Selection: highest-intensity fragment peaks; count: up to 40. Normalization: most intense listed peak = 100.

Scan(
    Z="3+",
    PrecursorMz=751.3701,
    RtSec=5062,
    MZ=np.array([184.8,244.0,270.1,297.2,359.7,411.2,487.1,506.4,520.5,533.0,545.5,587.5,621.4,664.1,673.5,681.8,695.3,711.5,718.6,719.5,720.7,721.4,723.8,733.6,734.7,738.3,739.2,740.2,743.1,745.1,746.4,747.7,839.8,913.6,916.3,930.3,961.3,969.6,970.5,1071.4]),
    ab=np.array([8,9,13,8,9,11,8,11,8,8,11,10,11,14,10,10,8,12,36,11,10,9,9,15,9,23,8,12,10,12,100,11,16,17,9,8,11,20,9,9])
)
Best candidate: QWLFWEQYSHEPYIAVR
Estimated probability: 0.90
Bond coverage: 7 of 16; Precursor neutral mass: 2251.088 Da; Stretches of unproven order: Q1-W2, L3-F4, Q7-Y8, S9-E11, Y13-R17
Identified fragments: b2-H2O+ (297.2), b3-NH3+ (411.2), y5+ (621.4), y11++ (681.8), y6+ (718.6), y6+ isotope (719.5), y12++ (746.4), y13++ (839.8), y15++ (969.6), y9+ (1071.4)

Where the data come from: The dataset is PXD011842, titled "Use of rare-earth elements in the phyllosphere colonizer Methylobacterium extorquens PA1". The specimen is from Methylorubrum extorquens PA1. Sample details: strain: PA1; material: bacterial cells; setting: in planta (Arabidopsis thaliana phyllosphere). Enzyme used for proteolysis: trypsin. These are HCD spectra acquired on Orbitrap Fusion. The fragment scans are low resolution (about ±0.5 m/z).